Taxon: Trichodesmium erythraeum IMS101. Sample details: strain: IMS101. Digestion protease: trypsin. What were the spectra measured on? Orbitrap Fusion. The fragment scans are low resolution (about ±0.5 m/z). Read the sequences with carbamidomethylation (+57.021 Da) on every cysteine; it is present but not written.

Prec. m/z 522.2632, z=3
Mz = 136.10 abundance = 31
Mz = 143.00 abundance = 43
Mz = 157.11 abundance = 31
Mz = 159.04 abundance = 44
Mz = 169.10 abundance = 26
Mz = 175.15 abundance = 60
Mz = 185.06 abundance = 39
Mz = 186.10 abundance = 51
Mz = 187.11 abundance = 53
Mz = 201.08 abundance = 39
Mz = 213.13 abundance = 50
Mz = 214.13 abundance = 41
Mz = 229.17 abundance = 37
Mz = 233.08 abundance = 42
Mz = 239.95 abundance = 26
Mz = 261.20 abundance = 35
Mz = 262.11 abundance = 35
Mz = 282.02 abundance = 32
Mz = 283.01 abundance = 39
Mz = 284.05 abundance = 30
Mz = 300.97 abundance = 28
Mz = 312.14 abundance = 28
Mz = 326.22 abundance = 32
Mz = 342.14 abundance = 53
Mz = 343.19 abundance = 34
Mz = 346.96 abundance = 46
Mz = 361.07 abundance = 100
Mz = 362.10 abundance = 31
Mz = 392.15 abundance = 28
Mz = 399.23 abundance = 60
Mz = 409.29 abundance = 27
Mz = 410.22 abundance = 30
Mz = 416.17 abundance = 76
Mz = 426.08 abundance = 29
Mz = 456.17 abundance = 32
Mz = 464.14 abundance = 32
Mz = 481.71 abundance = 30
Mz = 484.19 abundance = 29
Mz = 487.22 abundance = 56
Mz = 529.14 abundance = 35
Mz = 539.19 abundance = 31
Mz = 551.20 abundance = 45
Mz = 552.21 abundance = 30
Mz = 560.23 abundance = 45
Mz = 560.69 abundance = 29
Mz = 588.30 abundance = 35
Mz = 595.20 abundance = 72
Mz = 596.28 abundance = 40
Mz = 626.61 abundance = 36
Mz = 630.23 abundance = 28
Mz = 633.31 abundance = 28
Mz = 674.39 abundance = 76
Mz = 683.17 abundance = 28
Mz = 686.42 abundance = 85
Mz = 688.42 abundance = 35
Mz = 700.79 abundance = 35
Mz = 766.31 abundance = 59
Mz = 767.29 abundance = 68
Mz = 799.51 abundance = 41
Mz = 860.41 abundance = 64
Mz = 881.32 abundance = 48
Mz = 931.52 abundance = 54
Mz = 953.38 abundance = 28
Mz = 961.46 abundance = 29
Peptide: NVFLLPDGNGEFSR, probability 0.99
PTMs: none | Explained intensity: 22% | Bonds covered: 6 of 13 | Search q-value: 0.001 | Taxon: Trichodesmium erythraeum | Measured neutral mass: 1563.768 Da
Marked peaks: 361.07 b3; 595.20 y5; 175.15 y1; 766.31 y7; 186.10 a2; 881.32 y8; 799.51 b7; 157.11 y1-H2O; 362.10 b3 13C; 961.46 y9-NH3; 392.15 y3-NH3; 409.29 y3